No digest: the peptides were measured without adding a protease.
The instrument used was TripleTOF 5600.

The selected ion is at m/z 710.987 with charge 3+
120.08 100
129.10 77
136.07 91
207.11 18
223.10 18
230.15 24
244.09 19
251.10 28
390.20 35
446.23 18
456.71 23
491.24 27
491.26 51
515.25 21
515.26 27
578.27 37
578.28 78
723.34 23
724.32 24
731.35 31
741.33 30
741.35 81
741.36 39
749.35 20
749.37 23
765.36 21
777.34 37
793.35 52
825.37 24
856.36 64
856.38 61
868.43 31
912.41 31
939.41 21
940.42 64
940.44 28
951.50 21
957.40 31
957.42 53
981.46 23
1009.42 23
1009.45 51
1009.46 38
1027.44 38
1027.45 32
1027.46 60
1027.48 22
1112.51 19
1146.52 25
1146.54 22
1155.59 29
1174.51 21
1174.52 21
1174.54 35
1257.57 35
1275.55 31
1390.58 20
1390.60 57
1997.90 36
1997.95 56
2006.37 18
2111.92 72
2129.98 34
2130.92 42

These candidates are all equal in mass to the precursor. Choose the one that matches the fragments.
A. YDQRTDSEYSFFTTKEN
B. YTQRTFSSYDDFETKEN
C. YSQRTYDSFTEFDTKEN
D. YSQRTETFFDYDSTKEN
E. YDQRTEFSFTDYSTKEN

E

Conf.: 0.99
Peak annotations:
Imm-F	120.08
Imm-Y	136.07
y6+	741.35
y7+	856.36
b7+	940.42
y8+	957.42
b6+	793.35
b8-H2O+	1009.45
p+	2130.92
y5+	578.27
b12++	777.34
b10-H2O+	1257.57
y3+	390.20
b8+	1027.45
a7+	912.41
b10+	1275.55
a2+	251.10
QRTE internal	515.26
y4+	491.24
a9+	1146.52
TK internal	230.15
y6-NH3+	724.32
y6-H2O+	723.34
b9+	1174.52
y8-H2O+	939.41
a6+	765.36
y10-NH3+	1174.51
b11+	1390.58
y2-H2O+	244.09
STKE internal	446.23